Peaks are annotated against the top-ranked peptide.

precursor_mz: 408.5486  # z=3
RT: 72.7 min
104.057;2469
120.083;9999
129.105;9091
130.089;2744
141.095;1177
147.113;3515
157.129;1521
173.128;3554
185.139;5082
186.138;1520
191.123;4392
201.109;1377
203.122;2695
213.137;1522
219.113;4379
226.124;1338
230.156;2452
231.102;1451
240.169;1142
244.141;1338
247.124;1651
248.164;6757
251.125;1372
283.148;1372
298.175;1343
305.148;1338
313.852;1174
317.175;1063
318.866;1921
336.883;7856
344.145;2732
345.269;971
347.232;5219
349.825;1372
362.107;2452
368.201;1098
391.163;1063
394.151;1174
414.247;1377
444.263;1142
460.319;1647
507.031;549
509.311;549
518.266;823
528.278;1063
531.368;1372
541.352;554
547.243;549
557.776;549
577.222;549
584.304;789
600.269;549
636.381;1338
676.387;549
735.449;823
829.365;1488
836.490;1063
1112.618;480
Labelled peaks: 104.057 [Imm-M]; 120.083 [Imm-F]; 130.089 [y1-NH3]; 147.113 [y1]; 191.123 [a2]; 219.113 [b2]; 230.156 [y2-H2O]; 248.164 [y2]; 344.145 [int. DDL]; 347.232 [y3]; 362.107 [int. MDD]; 460.319 [y4]
Best hit: AFMDDLAIVTK - 0.99
Calculated mass: 1222.6268 Da
Explained intensity: 40%
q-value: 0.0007
Source protein: Chaperonin GroEL 1 (groEL1, Q8NSS0)
Residues: 285-295
Taxon: Corynebacterium glutamicum
Observed mass: 1222.624 Da
Stretches of unproven order: A1-F2, M3-A7

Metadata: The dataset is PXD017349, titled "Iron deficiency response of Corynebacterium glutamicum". The biological source of the sample is Corynebacterium glutamicum ATCC 13032. Recorded for this sample: strain: ATCC 13032; genotype: wild type; material: cells; medium: glucose minimal medium; time: late exponential phase; treatment: regular iron; dose: 36 µM iron. Digested with trypsin. Source instrument: TripleTOF 6600.